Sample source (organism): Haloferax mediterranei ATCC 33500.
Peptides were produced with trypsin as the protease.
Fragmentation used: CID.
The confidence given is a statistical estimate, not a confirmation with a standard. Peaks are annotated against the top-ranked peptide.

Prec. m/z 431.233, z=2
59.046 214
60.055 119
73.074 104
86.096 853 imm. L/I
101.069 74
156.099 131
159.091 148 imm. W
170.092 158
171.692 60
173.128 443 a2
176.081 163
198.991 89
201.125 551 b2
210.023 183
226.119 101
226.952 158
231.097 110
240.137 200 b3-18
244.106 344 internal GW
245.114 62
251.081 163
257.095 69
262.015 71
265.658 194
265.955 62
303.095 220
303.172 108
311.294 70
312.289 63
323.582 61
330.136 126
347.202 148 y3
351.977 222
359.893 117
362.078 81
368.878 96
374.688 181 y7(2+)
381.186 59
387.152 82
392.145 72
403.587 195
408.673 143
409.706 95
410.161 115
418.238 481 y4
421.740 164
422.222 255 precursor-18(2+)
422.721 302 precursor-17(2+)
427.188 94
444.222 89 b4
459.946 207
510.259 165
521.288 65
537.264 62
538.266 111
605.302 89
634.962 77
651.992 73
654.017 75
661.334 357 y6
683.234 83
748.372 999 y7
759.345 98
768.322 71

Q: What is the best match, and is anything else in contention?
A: ISGWATAR (good)

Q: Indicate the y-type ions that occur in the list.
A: y3, y4, y6 and y7.

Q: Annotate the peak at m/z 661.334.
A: The ion at m/z 661.334 is y6, corresponding to the last 6 residues (GWATAR), charge 1+.

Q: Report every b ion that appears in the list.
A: b2 and b4.

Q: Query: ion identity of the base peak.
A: The peak at m/z 748.372 comes from y7, that is, the last 7 residues (SGWATAR), charge 1+.